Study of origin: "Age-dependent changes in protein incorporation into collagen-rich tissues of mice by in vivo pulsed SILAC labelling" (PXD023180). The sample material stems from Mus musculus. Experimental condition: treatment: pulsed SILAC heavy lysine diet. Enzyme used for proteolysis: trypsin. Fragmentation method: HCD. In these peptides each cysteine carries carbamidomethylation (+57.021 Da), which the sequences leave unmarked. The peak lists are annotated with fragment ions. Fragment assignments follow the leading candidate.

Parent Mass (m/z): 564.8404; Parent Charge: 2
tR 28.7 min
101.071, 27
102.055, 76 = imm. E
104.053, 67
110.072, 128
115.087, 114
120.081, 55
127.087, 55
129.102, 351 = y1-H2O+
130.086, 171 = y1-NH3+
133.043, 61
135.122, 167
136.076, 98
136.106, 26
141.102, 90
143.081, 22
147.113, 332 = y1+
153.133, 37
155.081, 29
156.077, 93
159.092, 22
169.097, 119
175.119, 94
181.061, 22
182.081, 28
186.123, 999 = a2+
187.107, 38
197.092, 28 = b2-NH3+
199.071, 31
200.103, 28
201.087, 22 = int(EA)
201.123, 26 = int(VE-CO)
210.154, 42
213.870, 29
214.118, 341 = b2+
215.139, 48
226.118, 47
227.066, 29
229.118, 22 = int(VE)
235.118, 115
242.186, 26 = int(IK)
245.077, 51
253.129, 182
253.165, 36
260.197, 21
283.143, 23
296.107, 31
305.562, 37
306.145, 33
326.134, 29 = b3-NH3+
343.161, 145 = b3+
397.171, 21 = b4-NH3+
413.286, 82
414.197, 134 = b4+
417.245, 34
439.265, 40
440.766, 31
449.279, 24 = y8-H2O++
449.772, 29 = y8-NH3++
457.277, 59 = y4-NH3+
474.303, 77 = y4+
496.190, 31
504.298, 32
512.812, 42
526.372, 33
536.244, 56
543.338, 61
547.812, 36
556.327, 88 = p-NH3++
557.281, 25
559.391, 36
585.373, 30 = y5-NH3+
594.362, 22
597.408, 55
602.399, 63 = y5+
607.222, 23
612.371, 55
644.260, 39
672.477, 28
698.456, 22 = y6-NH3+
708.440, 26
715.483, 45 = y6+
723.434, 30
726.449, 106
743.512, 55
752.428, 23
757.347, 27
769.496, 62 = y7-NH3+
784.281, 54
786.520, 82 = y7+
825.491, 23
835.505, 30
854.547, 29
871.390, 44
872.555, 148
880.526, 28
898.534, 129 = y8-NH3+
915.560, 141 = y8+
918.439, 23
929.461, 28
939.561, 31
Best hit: NVEAIKGLR(+0.98)K (prob. 80%); something unlisted (prob. 20%)
Neutral mass: 1127.666 Da